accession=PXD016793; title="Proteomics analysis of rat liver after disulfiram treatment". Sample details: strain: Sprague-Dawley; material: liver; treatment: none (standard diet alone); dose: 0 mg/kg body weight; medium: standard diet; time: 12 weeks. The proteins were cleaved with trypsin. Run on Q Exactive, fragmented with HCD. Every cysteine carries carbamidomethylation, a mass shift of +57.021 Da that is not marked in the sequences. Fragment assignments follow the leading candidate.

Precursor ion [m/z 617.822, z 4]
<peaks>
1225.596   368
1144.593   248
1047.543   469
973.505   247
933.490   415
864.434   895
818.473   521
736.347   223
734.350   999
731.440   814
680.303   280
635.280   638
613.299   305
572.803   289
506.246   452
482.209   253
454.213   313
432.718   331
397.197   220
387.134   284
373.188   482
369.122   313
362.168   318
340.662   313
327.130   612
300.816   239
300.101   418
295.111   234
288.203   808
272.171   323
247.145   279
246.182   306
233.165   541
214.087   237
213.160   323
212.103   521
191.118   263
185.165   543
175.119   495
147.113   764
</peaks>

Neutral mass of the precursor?
2467.259 Da = 4 × (m/z − 1.00728).

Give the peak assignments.
147.113 (y1), 246.182 (y2), 731.440 (y6), 818.473 (y7), 933.490 (y8), 1047.543 (y9), 1144.593 (y10), 572.803 (y10++), 680.303 (b6), 340.662 (b6++), 397.197 (b7++), 864.434 (b8), 432.718 (b8++), 506.246 (b9++), 1225.596 (b11), 613.299 (b11++), 185.165 (int. IV-CO), 212.103 (int. PN), 213.160 (int. IV), 247.145 (int. FV), 327.130 (int. PND), 362.168 (int. FVD), 373.188 (int. PFQ)

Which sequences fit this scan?
VRDHGDLAFVDVPNDSPFQIVK (99%)

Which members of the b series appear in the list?
b6, b7, b8, b9 and b11.